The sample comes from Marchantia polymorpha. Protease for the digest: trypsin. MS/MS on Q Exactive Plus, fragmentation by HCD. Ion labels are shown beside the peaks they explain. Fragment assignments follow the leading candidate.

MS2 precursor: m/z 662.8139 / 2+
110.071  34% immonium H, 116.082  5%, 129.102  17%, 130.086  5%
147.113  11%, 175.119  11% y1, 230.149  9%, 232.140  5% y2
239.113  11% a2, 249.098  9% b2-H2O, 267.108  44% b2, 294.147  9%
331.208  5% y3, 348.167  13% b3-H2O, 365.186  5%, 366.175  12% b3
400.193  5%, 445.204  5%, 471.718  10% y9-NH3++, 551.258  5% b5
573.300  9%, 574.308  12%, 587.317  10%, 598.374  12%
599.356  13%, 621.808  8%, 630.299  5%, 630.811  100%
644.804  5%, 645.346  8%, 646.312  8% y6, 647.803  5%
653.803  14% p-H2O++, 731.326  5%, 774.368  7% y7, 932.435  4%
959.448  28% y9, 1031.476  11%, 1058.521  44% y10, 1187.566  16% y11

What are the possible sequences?
HEVGQQGEEVGR
Estimated confidence: 99%
Lower-ranked matches: -